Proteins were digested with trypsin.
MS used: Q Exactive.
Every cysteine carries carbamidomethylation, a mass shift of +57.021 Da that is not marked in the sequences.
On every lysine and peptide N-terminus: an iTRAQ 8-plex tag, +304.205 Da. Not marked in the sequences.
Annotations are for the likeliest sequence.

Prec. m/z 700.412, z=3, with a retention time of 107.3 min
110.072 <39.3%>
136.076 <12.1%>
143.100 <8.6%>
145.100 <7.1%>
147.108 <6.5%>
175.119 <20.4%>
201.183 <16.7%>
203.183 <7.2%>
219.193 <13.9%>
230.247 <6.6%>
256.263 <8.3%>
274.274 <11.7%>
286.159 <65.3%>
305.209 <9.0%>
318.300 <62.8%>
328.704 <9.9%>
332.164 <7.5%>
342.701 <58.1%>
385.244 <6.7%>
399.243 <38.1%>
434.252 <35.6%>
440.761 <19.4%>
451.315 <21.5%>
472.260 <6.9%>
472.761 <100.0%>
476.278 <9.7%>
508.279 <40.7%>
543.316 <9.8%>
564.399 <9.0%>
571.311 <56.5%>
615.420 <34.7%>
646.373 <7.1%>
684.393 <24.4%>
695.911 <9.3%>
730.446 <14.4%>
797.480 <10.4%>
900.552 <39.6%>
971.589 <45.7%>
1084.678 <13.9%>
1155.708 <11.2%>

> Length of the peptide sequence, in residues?
Peptide length = 16 residues.

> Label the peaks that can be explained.
- y1, 175.119
- y5, 615.420
- y6, 730.446
- y8, 900.552
- y9, 971.589
- y10, 1084.678
- y11, 1155.708
- b1, 434.252
- b2, 571.311
- b2^2+, 286.159
- b3, 684.393
- b3^2+, 342.701
- b4, 797.480
- b4^2+, 399.243
- b5^2+, 472.761
- b6^2+, 508.279
- a2, 543.316
- int LM(ox)A, 332.164
- immonium H, 110.072

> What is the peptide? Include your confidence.
1. EHLLM(ox)ALAGIDTLLIR (99%)

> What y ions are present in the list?
y1, y5, y6, y8, y9, y10 and y11.

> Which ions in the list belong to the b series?
b1, b2, b3, b4, b5 and b6.